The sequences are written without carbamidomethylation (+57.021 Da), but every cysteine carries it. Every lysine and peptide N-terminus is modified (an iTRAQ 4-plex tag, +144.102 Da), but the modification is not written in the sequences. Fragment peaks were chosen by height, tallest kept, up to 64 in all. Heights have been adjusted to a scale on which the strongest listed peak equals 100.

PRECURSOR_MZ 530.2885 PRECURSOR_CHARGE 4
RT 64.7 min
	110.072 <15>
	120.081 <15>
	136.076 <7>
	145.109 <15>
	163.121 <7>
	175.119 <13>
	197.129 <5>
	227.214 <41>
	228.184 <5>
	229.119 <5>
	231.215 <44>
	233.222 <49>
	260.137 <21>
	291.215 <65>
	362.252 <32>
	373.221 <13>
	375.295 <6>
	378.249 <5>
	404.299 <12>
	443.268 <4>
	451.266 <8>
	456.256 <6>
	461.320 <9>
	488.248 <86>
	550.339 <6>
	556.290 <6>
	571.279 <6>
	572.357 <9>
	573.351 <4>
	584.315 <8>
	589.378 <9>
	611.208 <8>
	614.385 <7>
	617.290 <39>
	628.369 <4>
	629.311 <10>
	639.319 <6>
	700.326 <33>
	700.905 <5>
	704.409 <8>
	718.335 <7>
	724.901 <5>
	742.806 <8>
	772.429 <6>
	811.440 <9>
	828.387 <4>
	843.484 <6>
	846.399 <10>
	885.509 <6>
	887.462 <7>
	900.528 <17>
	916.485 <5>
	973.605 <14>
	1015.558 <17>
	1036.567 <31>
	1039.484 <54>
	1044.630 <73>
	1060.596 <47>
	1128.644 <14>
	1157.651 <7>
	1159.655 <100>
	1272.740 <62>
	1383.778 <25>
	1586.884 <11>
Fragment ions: {"y1+ +K": 291.215, "y2+ +A": 362.252, "y3+ +V": 461.320, "y4+ +Q": 589.378, "y5+ +D": 704.409, "y8+ +ALR": 1044.630, "y9+ +D": 1159.655, "y10+ +L": 1272.740, "y11++ +Q": 700.905, "b1+ +D": 260.137, "b2+ +L": 373.221, "b3+ +D": 488.248, "b4+ +E": 617.290, "b5+ +T": 718.335, "b6+ +Q": 846.399, "y4-NH3+": 572.357, "y6-NH3+": 843.484, "y11-NH3+": 1383.778, "b5-H2O+": 700.326, "b6-H2O+": 828.387, "int(LD)": 229.119, "int(DALR)": 456.256, "whole tag": 145.109}
Rank 1: DLDETQLDALRDQVAK (99%)
PTMs: only the fixed ones; Calculated mass: 2117.1208 Da; Precursor mass error: +1.9 ppm; Share of listed intensity explained: 53%; From protein: Small ribosomal subunit protein uS13 (rpsM, Q5F5U9); Measured neutral mass: 2117.125 Da

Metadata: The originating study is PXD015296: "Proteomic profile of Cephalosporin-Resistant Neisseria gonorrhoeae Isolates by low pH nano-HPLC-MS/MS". Sample source (organism): Neisseria gonorrhoeae. The sample: material: cells; medium: GC agar; time: 20 h growth; extract: whole-cell lysate, tryptic peptides; itraq channels: reference strain ATCC 49226 (114) and three cephalosporin-resistant clinical isolates (115, 116, 117). Protein digestion was performed with trypsin. Instrument: Q Exactive.